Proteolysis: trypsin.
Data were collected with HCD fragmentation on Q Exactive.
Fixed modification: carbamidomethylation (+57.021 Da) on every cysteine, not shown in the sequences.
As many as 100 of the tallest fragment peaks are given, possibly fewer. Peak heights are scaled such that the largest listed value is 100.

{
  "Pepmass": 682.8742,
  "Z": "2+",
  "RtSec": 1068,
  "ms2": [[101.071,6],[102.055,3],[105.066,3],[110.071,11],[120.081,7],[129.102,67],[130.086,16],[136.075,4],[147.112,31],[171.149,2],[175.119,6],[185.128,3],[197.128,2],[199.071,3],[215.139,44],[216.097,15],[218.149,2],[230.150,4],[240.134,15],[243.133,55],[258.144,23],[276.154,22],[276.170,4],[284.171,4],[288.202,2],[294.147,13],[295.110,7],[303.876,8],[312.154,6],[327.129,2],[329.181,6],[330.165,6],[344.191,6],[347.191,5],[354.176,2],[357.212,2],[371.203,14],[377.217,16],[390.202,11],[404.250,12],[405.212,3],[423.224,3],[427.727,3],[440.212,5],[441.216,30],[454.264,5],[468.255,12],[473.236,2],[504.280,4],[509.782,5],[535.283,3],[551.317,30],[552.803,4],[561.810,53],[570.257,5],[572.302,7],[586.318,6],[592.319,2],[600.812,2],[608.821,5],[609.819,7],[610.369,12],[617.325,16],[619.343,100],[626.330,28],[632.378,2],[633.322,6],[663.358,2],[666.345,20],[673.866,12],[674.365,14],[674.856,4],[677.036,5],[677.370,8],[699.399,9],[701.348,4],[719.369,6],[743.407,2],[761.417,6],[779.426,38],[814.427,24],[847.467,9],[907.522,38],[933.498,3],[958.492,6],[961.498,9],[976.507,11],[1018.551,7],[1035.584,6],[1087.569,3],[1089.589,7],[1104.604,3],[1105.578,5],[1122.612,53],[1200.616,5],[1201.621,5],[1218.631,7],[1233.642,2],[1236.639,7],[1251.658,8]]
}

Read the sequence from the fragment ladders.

Precursor m/z 682.8742 at 2+ works out to 1363.734 Da neutral mass.

The y-ion series, read from the C-terminus, with a start of 19.018 (water plus a proton):
y1 147.112: +128.094 = K
y2 276.154: +129.042 = E
y3 404.250: +128.096 = K
y4 551.317: +147.067 = F
y5 666.345: +115.028 = maybe D
y6 779.426: +113.081 = L/I
y7 907.522: +128.096 = K
y8 1035.584: +128.062 = Q
y9 1122.612: +87.028 = S
y10 1251.658: +129.046 = E
Beyond the last y ion, up to the whole peptide (MH+): 113.08 = L/I

b series read N-terminus first; origin at a proton (1.007):
b2 243.133: +242.126 = a gap that could be E + L/I, or K + N
b3 330.165: +87.032 = S
b5 586.318: +256.153 = a gap that could be K + Q
b6 699.399: +113.081 = L/I
b7 814.427: +115.028 = maybe D
b8 961.498: +147.071 = F
b9 1089.589: +128.091 = K
b10 1218.631: +129.042 = E
MH+ - H2O - last b ion: 128.10 = K

These steps get as far as LESQKL<115.028>FKEK, leaving the gaps open. Any L could be I.

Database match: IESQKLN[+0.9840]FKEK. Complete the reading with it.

N[+0.9840] weighs 115.027, for the gap of 115.028.
Total: 1363.735 Da calculated, 1363.734 Da from the precursor.

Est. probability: 99%
Explained peaks: 129.102 -> y1-H2O, 243.133 -> b2, 561.810 -> y9^2+, 1122.612 -> y9, 215.139 -> a2, 779.426 -> y6, 907.522 -> y7, 147.112 -> y1, 551.317 -> y4, 626.330 -> y10^2+, 814.427 -> b7, 258.144 -> y2-H2O, 276.154 -> y2, 666.345 -> y5, 130.086 -> y1-NH3, 617.325 -> y10-H2O^2+, 216.097 -> internal SQ, 674.365 -> parent-NH3^2+, 673.866 -> parent-H2O^2+, 404.250 -> y3, 961.498 -> b8, 699.399 -> b6, 1251.658 -> y10, 120.081 -> Imm-F, 1089.589 -> b9, 1218.631 -> b10, 1018.551 -> y8-NH3, 609.819 -> b10^2+, 101.071 -> Imm-Q, 344.191 -> internal SQK, 330.165 -> b3, 586.318 -> b5, 1035.584 -> y8, 312.154 -> b3-H2O, 761.417 -> y6-H2O, 454.264 -> y7^2+, 440.212 -> b4-H2O, 509.782 -> y8-NH3^2+, 1105.578 -> y9-NH3, 1201.621 -> b10-H2O 13C, 1200.616 -> b10-H2O, 552.803 -> y9-H2O^2+, 504.280 -> internal KLN[+0.9840]F, 276.170 -> internal FK, 1104.604 -> y9-H2O, 102.055 -> Imm-E, 405.212 -> internal FKE, 933.498 -> a8, 1233.642 -> y10-H2O, 473.236 -> internal ESQK, 600.812 -> b10-H2O^2+, 357.212 -> internal KLN[+0.9840]